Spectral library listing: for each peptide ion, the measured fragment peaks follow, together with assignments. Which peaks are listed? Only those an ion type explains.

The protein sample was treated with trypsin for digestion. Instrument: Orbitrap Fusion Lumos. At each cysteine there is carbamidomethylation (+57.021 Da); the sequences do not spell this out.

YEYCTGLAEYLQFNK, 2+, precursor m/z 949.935
120.080 = 5 "imm(F)",
129.102 = 15 "y1-H2O",
130.086 = 5 "y1-NH3",
133.043 = 8 "imm(C(cam))",
136.075 = 100 "imm(Y)",
147.112 = 10 "y1",
201.086 = 5 "internal AE",
242.149 = 10 "internal LQ",
244.129 = 6 "y2-NH3",
261.155 = 24 "y2",
262.085 = 4 "internal CT",
265.118 = 74 "a2",
293.113 = 100 "b2",
296.105 = 5 "internal YC-CO",
301.095 = 4 "internal CTG-H2O",
319.106 = 8 "internal CTG",
324.099 = 14 "internal YC",
364.150 = 12 "internal AEY",
391.195 = 3 "y3-NH3",
405.212 = 8 "internal YLQ",
408.224 = 33 "y3",
425.149 = 3 "internal YCT",
456.173 = 13 "b3",
477.230 = 6 "internal LAEY",
518.268 = 11 "y4-H2O",
519.257 = 21 "y4-NH3",
534.255 = 8 "internal EYLQ",
536.281 = 30 "y4",
649.364 = 25 "y5",
812.429 = 20 "y6",
941.474 = 13 "y7",
1012.507 = 35 "y8",
1125.588 = 8 "y9",
1182.613 = 15 "y10",
1283.651 = 18 "y11"
Estimated confidence: confident